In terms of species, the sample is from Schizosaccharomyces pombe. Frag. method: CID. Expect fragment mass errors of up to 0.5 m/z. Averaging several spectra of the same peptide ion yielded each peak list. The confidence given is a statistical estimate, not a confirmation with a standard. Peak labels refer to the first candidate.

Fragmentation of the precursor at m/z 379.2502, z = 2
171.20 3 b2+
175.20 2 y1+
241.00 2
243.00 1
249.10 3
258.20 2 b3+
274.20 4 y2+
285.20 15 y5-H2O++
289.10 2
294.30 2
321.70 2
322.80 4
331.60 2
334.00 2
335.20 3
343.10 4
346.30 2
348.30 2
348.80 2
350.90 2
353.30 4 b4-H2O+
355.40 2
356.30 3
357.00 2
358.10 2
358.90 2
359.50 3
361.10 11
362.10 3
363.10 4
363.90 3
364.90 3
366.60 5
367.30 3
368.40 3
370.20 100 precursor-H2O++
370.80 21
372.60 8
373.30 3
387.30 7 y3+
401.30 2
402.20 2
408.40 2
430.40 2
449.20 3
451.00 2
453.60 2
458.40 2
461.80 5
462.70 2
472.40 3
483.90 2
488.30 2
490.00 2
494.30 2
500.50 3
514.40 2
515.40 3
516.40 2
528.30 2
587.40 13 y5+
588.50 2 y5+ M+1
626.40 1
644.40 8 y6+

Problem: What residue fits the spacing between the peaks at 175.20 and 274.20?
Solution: With a residue mass of 99.07, valine (V) matches the gap of 99.00.

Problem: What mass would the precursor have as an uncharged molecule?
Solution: The m/z less the proton mass (1.00728), all multiplied by 2, is 756.486 Da.

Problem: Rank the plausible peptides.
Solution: IGSLLVR
Certainty: 0.98

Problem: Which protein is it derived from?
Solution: OPA3-like protein (SPBC1703.11, Q9P7W0), residues 8 to 14.

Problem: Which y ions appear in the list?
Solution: y1, y2, y3, y5 and y6.

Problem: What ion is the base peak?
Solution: The peak at m/z 370.20 comes from precursor-H2O++, that is, the whole peptide after loss of water.

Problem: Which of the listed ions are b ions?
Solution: b2 and b3.